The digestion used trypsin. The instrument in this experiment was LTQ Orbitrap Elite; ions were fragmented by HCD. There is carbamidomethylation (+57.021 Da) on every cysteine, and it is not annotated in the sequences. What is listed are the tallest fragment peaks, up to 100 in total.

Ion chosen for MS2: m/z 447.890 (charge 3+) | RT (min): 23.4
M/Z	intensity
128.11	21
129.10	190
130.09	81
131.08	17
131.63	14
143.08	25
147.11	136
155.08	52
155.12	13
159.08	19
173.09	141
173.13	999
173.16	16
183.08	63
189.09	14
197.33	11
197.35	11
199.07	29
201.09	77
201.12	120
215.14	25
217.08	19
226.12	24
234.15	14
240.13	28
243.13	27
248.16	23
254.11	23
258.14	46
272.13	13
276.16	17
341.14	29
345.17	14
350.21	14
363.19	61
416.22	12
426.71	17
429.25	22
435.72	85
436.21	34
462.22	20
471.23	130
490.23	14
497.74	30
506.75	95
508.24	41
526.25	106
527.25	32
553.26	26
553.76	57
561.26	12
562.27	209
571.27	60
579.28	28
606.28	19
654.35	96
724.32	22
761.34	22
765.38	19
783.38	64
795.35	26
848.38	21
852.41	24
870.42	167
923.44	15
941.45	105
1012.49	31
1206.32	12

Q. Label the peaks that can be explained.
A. 147.11 -> y_1, 276.16 -> y_2, 363.19 -> y_3, 526.25 -> y_4, 654.35 -> y_5, 783.38 -> y_6, 870.42 -> y_7, 435.72 -> y_7^2, 941.45 -> y_8, 471.23 -> y_8^2, 1012.49 -> y_9, 506.75 -> y_9^2, 571.27 -> y_10^2, 201.12 -> b_2, 129.10 -> y_1-18, 130.09 -> y_1-17, 258.14 -> y_2-18, 345.17 -> y_3-18, 173.09 -> y_3-18^2, 508.24 -> y_4-18, 765.38 -> y_6-18, 852.41 -> y_7-18, 426.71 -> y_7-18^2, 923.44 -> y_8-18, 462.22 -> y_8-18^2, 497.74 -> y_9-18^2, 562.27 -> y_10-18^2, 173.13 -> a_2, 131.08 -> int. AS-28, 143.08 -> int. AA, 159.08 -> int. AS, 183.08 -> int. EA-18, 189.09 -> int. SE-28, 199.07 -> int. SE-18, 201.09 -> int. EA, 215.14 -> int. LE-28, 217.08 -> int. SE, 243.13 -> int. LE, 416.22 -> int. ASEK

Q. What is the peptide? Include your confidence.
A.
- SLEAASEKYSEK [99%]

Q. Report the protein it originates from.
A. Tropomyosin alpha-4 chain (TPM4, P67936), residues 170 to 181.

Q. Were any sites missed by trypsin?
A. Total missed: 1 (after K8).

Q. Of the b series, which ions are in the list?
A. b2.